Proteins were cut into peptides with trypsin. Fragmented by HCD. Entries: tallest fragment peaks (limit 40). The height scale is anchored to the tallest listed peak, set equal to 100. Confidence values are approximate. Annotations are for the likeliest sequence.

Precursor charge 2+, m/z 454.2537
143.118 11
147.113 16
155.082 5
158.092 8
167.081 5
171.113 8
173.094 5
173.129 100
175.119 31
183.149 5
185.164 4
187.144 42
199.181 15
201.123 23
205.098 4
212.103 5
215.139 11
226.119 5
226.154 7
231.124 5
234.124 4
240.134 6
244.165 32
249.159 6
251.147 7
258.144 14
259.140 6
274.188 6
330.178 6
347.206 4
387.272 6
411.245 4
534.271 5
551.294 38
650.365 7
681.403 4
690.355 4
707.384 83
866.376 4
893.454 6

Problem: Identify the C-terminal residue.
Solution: That is arginine (R).

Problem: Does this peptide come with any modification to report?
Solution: No, nothing to report.

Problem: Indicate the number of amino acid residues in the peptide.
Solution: The peptide is 9 residues long.

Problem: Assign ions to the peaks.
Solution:
ion	m/z
a2	173.129
y7	707.384
y5	551.294
y1	175.119
b2	201.123
b3	258.144
internal IG-CO	143.118
y1-NH3	158.092
internal IG	171.113
y6	650.365
b3-H2O	240.134
y2-NH3	259.140
y3-NH3	330.178
internal AT-H2O	155.082
internal AT	173.094
y5-NH3	534.271
internal GF	205.098
y7-NH3	690.355
y3	347.206

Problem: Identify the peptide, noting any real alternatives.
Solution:
* SIGVGFATR [very strong, 99%]

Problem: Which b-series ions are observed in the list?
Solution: b2 and b3.

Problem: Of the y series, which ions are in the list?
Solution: y1, y3, y5, y6 and y7.

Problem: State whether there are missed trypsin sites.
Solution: Missed cleavages: none.